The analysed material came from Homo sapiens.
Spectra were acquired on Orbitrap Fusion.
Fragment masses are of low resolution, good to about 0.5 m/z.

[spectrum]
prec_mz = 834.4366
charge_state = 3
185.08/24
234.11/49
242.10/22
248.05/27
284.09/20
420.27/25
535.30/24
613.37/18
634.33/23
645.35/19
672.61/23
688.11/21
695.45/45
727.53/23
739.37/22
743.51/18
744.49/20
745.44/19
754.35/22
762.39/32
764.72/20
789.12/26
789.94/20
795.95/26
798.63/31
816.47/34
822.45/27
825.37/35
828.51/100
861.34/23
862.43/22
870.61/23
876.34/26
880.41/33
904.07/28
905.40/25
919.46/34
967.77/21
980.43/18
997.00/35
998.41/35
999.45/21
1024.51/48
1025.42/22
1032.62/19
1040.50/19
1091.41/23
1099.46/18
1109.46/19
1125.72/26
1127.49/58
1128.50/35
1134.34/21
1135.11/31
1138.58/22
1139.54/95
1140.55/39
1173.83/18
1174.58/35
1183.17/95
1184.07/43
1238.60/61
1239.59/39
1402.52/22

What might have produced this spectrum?
K[+8.0142]PSTSSVTSDEK[+8.0142]VDYVQVDK[+8.0142]EK[+8.0142]
Match confidence: 99%

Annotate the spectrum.
b2 234.11
y2 284.09
y3 420.27
y4 535.30
y5 634.33
y11++ 688.11
b7 695.45
b14++ 739.37
y12-H2O++ 743.51
y6 762.39
y21+++ 789.12
p-H2O+++ 828.51
y7 or b16-H2O++ 861.34
b16++ 870.61
y15++ 904.07
b10-H2O 980.43
y17++ 997.00
b10 998.41
b10 isotope 999.45
y8 1024.51
y8 isotope 1025.42
b19-H2O++ 1032.62
y18++ 1040.50
y19++ 1091.41
b20++ or b11-H2O 1109.46
y20-H2O++ 1125.72
b11 1127.49
b11 isotope 1128.50
y20++ 1134.34
y9 1139.54
y9 isotope 1140.55
b21++ 1174.58
y21++ 1183.17
y10 1238.60
y10 isotope 1239.59

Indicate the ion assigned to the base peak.
The annotation at m/z 828.51 is p-H2O+++, which stands for the whole peptide after loss of water.

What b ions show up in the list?
b2, b7, b10, b11, b14, b16 and b21.

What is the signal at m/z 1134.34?
The ion at m/z 1134.34 is y20++, corresponding to the last 20 residues (STSSVTSDEKVDYVQVDKEK), charge 2+.

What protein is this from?
GRB2-associated-binding protein 2 (GAB2, Q9UQC2), residues 629 to 650.